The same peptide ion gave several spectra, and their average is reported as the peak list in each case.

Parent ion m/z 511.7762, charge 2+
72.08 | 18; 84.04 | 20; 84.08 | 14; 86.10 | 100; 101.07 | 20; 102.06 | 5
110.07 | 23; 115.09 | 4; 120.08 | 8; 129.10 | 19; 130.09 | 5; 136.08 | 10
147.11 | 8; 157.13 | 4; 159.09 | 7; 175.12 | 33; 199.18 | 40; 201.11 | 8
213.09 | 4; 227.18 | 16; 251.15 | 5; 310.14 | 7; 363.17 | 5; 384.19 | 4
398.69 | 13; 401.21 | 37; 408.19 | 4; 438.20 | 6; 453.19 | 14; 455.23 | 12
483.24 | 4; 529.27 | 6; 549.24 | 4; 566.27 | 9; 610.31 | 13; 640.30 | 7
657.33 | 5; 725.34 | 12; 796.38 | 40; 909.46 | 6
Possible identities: {"LLADFC[+57.0215]KR": "confident, 99%"}
Chemical formula: C45H75N13O12S
Calculated mass: 1021.5379 Da
Intensity explained: 54%
Cleavages seen: 5 of 7
Source protein: Chromosome partition protein MukB (mukB, P22523)
Peak annotations: imm(K-NH3) (84.08), imm(L/I) (86.10), imm(F) (120.08), y1 (175.12), a2 (199.18), b2 (227.18), y5^2 (363.17), y6^2 (398.69), y7^2 (455.23), y4 (610.31), y5 (725.34), y6 (796.38), y7 (909.46)

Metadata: Species: Escherichia coli. Spectra were acquired by HCD fragmentation.